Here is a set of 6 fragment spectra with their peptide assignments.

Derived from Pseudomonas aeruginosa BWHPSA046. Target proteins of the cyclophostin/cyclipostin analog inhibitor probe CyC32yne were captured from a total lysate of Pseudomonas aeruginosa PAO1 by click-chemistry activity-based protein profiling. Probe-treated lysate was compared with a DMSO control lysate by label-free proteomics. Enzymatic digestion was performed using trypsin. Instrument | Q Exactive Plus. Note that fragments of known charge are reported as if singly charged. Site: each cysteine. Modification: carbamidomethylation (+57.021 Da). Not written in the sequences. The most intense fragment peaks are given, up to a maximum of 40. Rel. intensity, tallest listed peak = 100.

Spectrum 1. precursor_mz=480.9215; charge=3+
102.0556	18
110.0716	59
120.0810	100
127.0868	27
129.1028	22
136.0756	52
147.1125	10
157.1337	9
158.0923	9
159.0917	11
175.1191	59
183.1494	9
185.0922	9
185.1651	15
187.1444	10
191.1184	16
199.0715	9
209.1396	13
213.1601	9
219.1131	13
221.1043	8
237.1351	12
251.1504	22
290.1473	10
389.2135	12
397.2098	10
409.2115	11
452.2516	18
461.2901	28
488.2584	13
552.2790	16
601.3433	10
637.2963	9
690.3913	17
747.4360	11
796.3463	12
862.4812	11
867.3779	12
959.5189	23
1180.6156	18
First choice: HIPIIADEYVDR
Reliability: 0.99
Could also be: none close
Share of listed intensity explained: 41%
Stretches of unproven order: H1-I2, P3-I4, D7-E8
Explained peaks: 102.06 immonium E, 110.07 immonium H, 136.08 immonium Y, 158.09 y(1)-NH3, 175.12 y(1), 251.15 b(2), 290.15 y(2), 389.21 y(3), 461.29 b(4), 552.28 y(4), 796.35 y(6), 867.38 y(7)

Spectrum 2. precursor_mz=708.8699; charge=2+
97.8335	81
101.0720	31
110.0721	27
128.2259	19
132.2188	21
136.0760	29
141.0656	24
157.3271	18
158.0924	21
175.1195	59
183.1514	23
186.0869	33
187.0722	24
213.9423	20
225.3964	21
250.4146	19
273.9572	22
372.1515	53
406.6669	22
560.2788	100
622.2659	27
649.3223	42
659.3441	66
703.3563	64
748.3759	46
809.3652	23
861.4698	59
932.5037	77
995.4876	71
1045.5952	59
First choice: DAGQIALVDGDSKK
Reliability: 0.90
Could also be: none close
Share of listed intensity explained: 33%
Stretches of unproven order: D1-A2, G3-Q4, D9-K14
Explained peaks: 101.07 immonium Q, 187.07 b(2), 372.15 b(4), 649.32 y(6), 748.38 y(7), 861.47 y(8), 932.50 y(9), 1045.60 y(10)

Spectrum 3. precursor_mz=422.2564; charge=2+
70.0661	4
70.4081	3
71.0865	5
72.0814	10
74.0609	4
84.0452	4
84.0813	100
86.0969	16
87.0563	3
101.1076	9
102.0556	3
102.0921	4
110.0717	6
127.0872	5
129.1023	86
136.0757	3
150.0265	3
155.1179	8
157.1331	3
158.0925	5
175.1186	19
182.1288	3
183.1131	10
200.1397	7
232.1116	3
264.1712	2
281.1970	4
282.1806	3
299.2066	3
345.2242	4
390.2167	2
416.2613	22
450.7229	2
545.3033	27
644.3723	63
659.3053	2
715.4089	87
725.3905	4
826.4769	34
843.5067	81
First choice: KAVEAGIR
Reliability: 0.99
Could also be: none close
Share of listed intensity explained: 72%
Stretches of unproven order: G6-I7
Explained peaks: 72.08 immonium V, 84.05 immonium E-H2O, 84.08 immonium K-NH3, 86.10 immonium L/I, 101.11 a(1), 102.06 immonium E, 158.09 y(1)-NH3, 175.12 y(1), 182.13 b(2)-H2O, 183.11 b(2)-NH3, 200.14 b(2), 281.20 b(3)-H2O, 282.18 b(3)-NH3, 299.21 b(3), 345.22 y(3), 416.26 y(4), 545.30 y(5), 644.37 y(6), 715.41 y(7), 843.51 precursor

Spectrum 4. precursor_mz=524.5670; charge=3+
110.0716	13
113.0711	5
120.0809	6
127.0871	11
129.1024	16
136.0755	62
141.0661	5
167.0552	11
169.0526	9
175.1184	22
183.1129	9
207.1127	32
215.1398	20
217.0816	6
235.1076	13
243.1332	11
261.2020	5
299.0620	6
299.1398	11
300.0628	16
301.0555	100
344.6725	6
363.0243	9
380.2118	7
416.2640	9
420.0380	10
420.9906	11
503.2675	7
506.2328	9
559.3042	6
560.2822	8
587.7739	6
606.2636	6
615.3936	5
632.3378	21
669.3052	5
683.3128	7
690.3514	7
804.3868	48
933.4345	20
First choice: AYYYAEQAHDGQR
Reliability: 0.90
Could also be: none close
Share of listed intensity explained: 28%
Stretches of unproven order: A1-Y2, A5-Q7, A8-Q12
Explained peaks: 110.07 immonium H, 136.08 immonium Y, 175.12 y(1), 207.11 a(2), 235.11 b(2), 506.23 y(9)++, 587.77 y(10)++, 669.31 y(11)++, 683.31 y(6)

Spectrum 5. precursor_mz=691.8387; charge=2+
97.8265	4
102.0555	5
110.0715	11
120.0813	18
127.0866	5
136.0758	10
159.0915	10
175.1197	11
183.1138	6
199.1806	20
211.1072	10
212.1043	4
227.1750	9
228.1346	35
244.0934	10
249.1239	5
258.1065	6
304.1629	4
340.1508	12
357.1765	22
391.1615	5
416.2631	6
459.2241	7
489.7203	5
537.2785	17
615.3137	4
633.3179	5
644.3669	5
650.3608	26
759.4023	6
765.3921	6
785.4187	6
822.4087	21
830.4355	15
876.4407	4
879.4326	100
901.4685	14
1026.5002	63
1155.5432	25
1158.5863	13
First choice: LNEFGGDISQFR
Reliability: 0.99
Could also be: none close
Share of listed intensity explained: 68%
Stretches of unproven order: L1-N2, S9-F11
Explained peaks: 102.06 immonium E, 120.08 immonium F, 175.12 y(1), 211.11 b(2)-NH3, 228.13 b(2), 244.09 int NE, 340.15 b(3)-NH3, 357.18 b(3), 391.16 int NEF, 537.28 y(4), 650.36 y(5), 765.39 y(6), 822.41 y(7), 879.43 y(8), 1026.50 y(9), 1155.54 y(10)

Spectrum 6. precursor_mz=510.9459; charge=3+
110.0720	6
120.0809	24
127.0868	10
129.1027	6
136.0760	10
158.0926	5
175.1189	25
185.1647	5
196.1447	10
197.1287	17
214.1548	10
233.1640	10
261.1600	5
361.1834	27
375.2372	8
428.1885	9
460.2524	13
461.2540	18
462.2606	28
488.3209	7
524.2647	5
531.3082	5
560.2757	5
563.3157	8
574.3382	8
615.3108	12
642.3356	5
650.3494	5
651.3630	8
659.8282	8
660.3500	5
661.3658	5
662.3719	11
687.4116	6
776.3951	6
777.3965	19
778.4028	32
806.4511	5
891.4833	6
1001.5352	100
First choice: RLDTETQAQILSR
Reliability: 0.90
Could also be: none close
Share of listed intensity explained: 14%
Stretches of unproven order: R1-E5, T6-Q7, A8-Q9, L11-S12
Explained peaks: 127.09 b(2)-NH3++, 158.09 y(1)-NH3, 175.12 y(1), 375.24 y(3), 488.32 y(4), 615.31 b(5), 687.41 y(6)